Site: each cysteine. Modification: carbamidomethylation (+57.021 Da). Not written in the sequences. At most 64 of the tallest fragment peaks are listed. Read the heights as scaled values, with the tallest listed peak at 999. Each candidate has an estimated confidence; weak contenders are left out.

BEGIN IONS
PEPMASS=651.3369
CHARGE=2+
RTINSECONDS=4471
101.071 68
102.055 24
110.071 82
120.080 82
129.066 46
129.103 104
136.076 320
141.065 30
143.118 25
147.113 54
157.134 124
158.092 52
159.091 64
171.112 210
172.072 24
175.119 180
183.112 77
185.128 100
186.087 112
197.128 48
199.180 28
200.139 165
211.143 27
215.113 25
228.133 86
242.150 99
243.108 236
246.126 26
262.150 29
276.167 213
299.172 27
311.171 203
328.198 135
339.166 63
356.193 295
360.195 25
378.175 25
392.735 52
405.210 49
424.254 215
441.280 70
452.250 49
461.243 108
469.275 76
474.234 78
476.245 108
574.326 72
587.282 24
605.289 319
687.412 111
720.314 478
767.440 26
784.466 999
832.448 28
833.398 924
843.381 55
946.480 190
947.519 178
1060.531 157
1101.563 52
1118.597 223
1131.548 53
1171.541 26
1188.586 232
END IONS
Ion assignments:
- int(GA-CO), 101.071
- immonium E, 102.055
- int(GA), 129.066
- a2+, 143.118
- y1-NH3+, 158.092
- b2+, 171.112
- y1+, 175.119
- int(AN), 186.087
- int(NI-CO), 200.139
- int(NI), 228.133
- b3+, 242.150
- int(GAN), 243.108
- y2+, 276.167
- int(ANI), 299.172
- a4+, 328.198
- b4-NH3+, 339.166
- b4+, 356.193
- y3+, 405.210
- a5+, 441.280
- b5-NH3+, 452.250
- b5+, 469.275
- y4+, 476.245
- y5-H2O+, 587.282
- y5+, 605.289
- y6+, 720.314
- y7+, 833.398
- y8+, 946.480
- y9+, 1060.531
- y10+, 1131.548
- y11-NH3+, 1171.541
- y11+, 1188.586
Assignment: IGANIIDEAETR
Match probability: 0.99
Chemical formula: C54H92N16O21
Theoretical neutral mass: 1300.6623 Da
Precursor mass error: -2.3 ppm
Intensity explained: 56%
Cleavages seen: 11 of 11
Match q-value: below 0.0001
Protein: LRAT domain-containing protein (MEDL_63929, A0A8S3VFD9)
Protein's organism: Mytilus edulis
Stretches of unproven order: none

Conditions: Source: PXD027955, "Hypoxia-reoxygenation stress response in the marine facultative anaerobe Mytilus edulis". Sampled organism(s): Mytilus edulis. Sample conditions: material: digestive gland mitochondria; extract: phosphoprotein enrichment; treatment: normoxic control. The digestion used trypsin. MS instrument: Q Exactive.